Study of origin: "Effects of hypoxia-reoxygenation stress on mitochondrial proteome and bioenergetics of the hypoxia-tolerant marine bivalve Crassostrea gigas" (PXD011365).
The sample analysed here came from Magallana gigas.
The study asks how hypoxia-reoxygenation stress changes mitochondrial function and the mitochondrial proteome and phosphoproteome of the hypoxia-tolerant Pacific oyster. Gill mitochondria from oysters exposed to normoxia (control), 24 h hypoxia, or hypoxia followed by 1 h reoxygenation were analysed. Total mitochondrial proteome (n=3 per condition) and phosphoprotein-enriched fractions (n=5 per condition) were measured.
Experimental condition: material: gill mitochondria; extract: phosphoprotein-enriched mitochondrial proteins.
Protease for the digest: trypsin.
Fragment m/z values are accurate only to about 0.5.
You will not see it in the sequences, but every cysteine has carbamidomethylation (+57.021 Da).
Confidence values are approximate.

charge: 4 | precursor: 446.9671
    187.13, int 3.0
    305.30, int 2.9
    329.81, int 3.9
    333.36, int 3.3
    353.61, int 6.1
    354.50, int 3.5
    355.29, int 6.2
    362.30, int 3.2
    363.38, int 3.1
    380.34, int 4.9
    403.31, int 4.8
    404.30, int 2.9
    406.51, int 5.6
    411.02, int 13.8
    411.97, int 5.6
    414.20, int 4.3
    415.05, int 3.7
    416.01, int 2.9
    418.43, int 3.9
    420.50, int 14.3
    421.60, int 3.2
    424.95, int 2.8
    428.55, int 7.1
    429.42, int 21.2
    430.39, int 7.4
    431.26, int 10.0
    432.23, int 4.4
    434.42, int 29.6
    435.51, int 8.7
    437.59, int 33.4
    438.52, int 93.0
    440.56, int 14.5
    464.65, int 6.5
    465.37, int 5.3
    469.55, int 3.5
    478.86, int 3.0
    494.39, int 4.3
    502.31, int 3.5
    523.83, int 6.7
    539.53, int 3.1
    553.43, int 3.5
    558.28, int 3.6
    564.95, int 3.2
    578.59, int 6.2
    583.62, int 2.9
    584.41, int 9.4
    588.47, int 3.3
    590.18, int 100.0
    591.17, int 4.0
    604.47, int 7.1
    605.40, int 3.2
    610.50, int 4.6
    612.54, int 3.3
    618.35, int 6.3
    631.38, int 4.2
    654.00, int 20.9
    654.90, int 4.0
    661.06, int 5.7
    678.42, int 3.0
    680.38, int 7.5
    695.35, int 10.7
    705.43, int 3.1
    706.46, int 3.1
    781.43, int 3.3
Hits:
#1 QNHVSGPHFYGNNSVK (prob. 99%)
Modifications: none
Theoretical neutral mass: 1783.8390 Da
Precursor error: +0.1 ppm
Cleavages seen: 4 of 15
Order taken from the database: Q1-V4, S5-H8, G11-K16
Assignments:
    187.13, int 3.0 ?
    305.30, int 2.9 ?
    329.81, int 3.9 ?
    333.36, int 3.3 ?
    353.61, int 6.1 ?
    354.50, int 3.5 ?
    355.29, int 6.2 ?
    362.30, int 3.2 ?
    363.38, int 3.1 ?
    380.34, int 4.9 ?
    403.31, int 4.8 ?
    404.30, int 2.9 ?
    406.51, int 5.6 ?
    411.02, int 13.8 ?
    411.97, int 5.6 ?
    414.20, int 4.3 ?
    415.05, int 3.7 ?
    416.01, int 2.9 ?
    418.43, int 3.9 ?
    420.50, int 14.3 ?
    421.60, int 3.2 ?
    424.95, int 2.8 ?
    428.55, int 7.1 ?
    429.42, int 21.2 b8 2+
    430.39, int 7.4 ?
    431.26, int 10.0 ?
    432.23, int 4.4 ?
    434.42, int 29.6 ?
    435.51, int 8.7 ?
    437.59, int 33.4 ?
    438.52, int 93.0 ?
    440.56, int 14.5 ?
    464.65, int 6.5 ?
    465.37, int 5.3 ?
    469.55, int 3.5 ?
    478.86, int 3.0 ?
    494.39, int 4.3 ?
    502.31, int 3.5 ?
    523.83, int 6.7 ?
    539.53, int 3.1 ?
    553.43, int 3.5 ?
    558.28, int 3.6 ?
    564.95, int 3.2 ?
    578.59, int 6.2 ?
    583.62, int 2.9 ?
    584.41, int 9.4 b10 2+
    588.47, int 3.3 ?
    590.18, int 100.0 ?
    591.17, int 4.0 ?
    604.47, int 7.1 ?
    605.40, int 3.2 ?
    610.50, int 4.6 ?
    612.54, int 3.3 ?
    618.35, int 6.3 y6
    631.38, int 4.2 ?
    654.00, int 20.9 y12 2+
    654.90, int 4.0 ?
    661.06, int 5.7 ?
    678.42, int 3.0 ?
    680.38, int 7.5 ?
    695.35, int 10.7 ?
    705.43, int 3.1 ?
    706.46, int 3.1 ?
    781.43, int 3.3 y7